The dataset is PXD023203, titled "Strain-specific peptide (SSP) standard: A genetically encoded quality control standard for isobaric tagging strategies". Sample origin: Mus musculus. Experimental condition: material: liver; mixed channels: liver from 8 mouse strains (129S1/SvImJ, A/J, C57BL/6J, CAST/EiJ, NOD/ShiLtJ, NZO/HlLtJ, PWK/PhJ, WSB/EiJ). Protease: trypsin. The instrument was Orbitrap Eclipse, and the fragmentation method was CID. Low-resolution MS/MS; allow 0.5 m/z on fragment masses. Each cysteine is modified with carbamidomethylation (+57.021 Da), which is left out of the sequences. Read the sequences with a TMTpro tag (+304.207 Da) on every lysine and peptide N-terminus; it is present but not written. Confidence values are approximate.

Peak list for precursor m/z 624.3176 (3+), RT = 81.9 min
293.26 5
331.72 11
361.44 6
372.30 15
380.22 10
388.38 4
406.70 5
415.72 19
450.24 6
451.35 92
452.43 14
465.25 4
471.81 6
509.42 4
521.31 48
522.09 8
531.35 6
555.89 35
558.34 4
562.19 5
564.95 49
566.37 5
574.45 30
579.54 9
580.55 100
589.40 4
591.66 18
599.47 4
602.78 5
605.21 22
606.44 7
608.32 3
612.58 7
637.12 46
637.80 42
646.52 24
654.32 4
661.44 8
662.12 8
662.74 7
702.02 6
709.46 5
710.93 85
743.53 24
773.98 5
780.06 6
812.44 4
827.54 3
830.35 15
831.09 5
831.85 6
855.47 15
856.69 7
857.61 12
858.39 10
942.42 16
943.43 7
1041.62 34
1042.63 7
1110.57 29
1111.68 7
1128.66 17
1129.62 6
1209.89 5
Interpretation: EMFDDVSYEK, confident
Bonds covered: 6 of 9 | Residues whose order the peaks leave open: E1-D4
Assigned peaks: 372.30 y3++; 415.72 y4++; 451.35 y1+; 452.43 y1+ 13C; 465.25 y5++; 471.81 b5++; 521.31 b6++; 555.89 b7-H2O++; 564.95 b7++; 580.55 y2+ or y7++; 646.52 b8++; 710.93 b9++; 743.53 y3+; 812.44 y4-H2O+; 827.54 b4+; 830.35 y4+; 942.42 b5+; 943.43 b5+ 13C; 1041.62 b6+; 1042.63 b6+ 13C; 1110.57 b7-H2O+; 1111.68 b7-H2O+ 13C; 1128.66 b7+; 1129.62 b7+ 13C